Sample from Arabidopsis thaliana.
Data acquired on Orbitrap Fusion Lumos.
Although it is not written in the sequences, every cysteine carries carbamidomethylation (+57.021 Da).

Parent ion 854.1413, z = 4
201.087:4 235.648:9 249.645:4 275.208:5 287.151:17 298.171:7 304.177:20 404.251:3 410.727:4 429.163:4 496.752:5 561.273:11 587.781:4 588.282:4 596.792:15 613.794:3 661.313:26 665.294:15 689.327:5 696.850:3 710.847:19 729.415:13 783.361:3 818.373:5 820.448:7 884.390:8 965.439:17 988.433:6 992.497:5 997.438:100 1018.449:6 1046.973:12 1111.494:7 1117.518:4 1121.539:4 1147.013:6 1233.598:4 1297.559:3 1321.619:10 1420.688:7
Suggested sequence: FRPPPPQGDEAEVPESDM(+15.99)GQSSSNEPEVEKK
Confidence: secure
Mods: oxidation on M18
Precursor error: -0.1 ppm
Bond coverage: 15 of 30
From protein: Hsp70-Hsp90 organizing protein 1 (HOP1, Q9LNB6)
Organism: Arabidopsis thaliana
Neutral mass: 3412.536 Da
Order not shown by the fragments: F1-R2, P6-Q7, G8-D9, P14-E15, S16-D17, M18-Q20, S21-E25, P26-V28
Fragment ions:
997.438  y18++
661.313  b12++
304.177  b2
710.847  b13++
287.151  b2-NH3
965.439  y18-CH4SO++
596.792  b11++
665.294  y18+++
729.415  y6
1046.973  y19++
561.273  b10++
1321.619  b12
884.390  y16++
1420.688  b13
820.448  b7
1111.494  y20++
298.171  b5++
1147.013  y21++
988.433  y18-H2O++
1018.449  b19-NH3++
275.208  y2
992.497  b9
496.752  b9++
249.645  b4++
410.727  b7++
1233.598  y11
1121.539  b10
201.087  int(EA)
588.282  b11-NH3++
429.163  int(PESD)
587.781  b11-H2O++
783.361  y14++
404.251  y3
1297.559  y24++